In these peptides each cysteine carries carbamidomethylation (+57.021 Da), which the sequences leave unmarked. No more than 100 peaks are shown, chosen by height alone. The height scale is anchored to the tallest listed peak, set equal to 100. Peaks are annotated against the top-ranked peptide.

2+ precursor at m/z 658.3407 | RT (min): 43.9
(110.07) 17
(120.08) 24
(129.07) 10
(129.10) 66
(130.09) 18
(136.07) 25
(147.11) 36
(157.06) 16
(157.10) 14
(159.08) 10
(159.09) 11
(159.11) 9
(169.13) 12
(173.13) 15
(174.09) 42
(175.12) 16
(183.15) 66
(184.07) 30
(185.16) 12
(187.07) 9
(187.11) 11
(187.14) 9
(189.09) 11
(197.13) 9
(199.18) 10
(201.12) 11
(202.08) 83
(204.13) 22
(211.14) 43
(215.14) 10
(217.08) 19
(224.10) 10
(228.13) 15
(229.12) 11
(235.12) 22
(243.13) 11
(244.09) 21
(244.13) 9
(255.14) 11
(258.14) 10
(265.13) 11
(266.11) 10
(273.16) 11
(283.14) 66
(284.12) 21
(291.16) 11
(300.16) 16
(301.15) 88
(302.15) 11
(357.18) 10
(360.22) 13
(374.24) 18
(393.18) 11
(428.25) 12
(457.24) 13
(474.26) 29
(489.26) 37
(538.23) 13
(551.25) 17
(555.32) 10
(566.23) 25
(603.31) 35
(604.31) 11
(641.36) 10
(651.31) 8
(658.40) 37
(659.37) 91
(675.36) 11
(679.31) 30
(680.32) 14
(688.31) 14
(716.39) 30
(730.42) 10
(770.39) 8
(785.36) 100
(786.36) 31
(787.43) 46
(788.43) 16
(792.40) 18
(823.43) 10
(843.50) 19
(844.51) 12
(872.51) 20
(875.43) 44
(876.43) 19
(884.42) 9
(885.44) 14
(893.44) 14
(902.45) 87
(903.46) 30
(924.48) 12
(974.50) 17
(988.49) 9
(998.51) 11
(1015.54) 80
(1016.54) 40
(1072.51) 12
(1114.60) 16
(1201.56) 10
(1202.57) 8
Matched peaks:
y1-H2O: 129.10
y1-NH3: 130.09
y1: 147.11
a2: 174.09
b2-H2O: 184.07
b2: 202.08
a3: 273.16
b3-H2O: 283.14
b3-NH3: 284.12
int. LDA: 300.16
b3: 301.15
b3 M+1: 302.15
int. LEN: 357.18
y3: 360.22
y4-NH3: 457.24
y4: 474.26
y5: 603.31
y5 M+1: 604.31
y6: 716.39
y7-NH3: 770.39
y7: 787.43
y7 M+1: 788.43
y8-NH3: 885.44
y8: 902.45
y8 M+1: 903.46
y9-NH3: 998.51
y9: 1015.54
y9 M+1: 1016.54
y10: 1114.60
Proposed sequence: NSVLDALENNVK 99%
Formula: C55H94N16O21
Calculated mass: 1314.6779 Da
Precursor error: -8.4 ppm
Cleavages seen: 9 of 11
Precursor neutral mass: 1314.667 Da
Order not fixed by the main ion series: N1-S2, N10-V11

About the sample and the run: The proteins were cleaved with trypsin. Instrument and fragmentation method: Orbitrap Exploris 480, HCD.